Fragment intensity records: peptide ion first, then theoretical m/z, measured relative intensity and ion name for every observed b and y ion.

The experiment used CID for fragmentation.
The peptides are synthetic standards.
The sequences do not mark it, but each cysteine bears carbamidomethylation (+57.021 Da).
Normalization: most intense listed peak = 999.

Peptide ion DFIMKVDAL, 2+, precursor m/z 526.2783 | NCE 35
203.139 (40) [y2]; 263.103 (656) [b2]
318.165 (24) [b5^2]; 318.166 (24) [y3]
376.187 (452) [b3]; 395.231 (706) [y7^2]
417.234 (64) [y4]; 425.212 (15) [b7^2]
460.731 (359) [b8^2]; 468.765 (11) [y8^2]
507.227 (149) [b4]; 545.329 (220) [y5]
635.322 (41) [b5]; 676.370 (999) [y6]
734.391 (53) [b6]; 789.454 (895) [y7]
849.417 (77) [b7]; 920.455 (379) [b8]
936.522 (1) [y8]

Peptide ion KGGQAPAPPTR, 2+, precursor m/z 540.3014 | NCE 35
175.119 (18) [y1]; 186.124 (15) [b2]
221.624 (1) [b5^2]; 243.145 (33) [b3]
270.150 (2) [b6^2]; 271.158 (2) [y5^2]
276.167 (4) [y2]; 305.669 (1) [b7^2]
319.685 (9) [y6^2]; 354.195 (72) [b8^2]
355.203 (14) [y7^2]; 371.204 (18) [b4]
373.219 (25) [y3]; 402.722 (2) [b9^2]
419.233 (1) [y8^2]; 442.241 (187) [b5]
447.743 (3) [y9^2]; 453.246 (33) [b10^2]
470.272 (245) [y4]; 476.254 (5) [y10^2]
610.331 (158) [b7]; 638.362 (999) [y6]
707.383 (21) [b8]; 709.399 (227) [y7]
804.436 (3) [b9]; 837.458 (25) [y8]
894.479 (67) [y9]; 905.484 (51) [b10]
951.501 (280) [y10]

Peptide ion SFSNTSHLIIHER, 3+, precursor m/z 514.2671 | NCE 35
175.119 (8) [y1]; 221.114 (5) [y3^2]
235.108 (75) [b2]; 277.656 (9) [y4^2]
304.162 (12) [y2]; 322.140 (10) [b3]
334.198 (2) [y5^2]; 381.164 (3) [b7^2]
390.740 (5) [y6^2]; 436.183 (47) [b4]
437.706 (6) [b8^2]; 441.220 (29) [y3]
459.269 (8) [y7^2]; 494.248 (5) [b9^2]
502.785 (84) [y8^2]; 537.230 (6) [b5]
550.790 (3) [b10^2]; 553.309 (23) [y9^2]
554.305 (38) [y4]; 610.331 (57) [y10^2]
619.320 (3) [b11^2]; 653.847 (999) [y11^2]
667.389 (12) [y5]; 683.841 (7) [b12^2]
727.381 (23) [y12^2]; 761.321 (4) [b7]
780.473 (4) [y6]; 874.405 (10) [b8]
917.532 (1) [y7]; 987.489 (6) [b9]
1100.573 (2) [b10]; 1105.611 (1) [y9]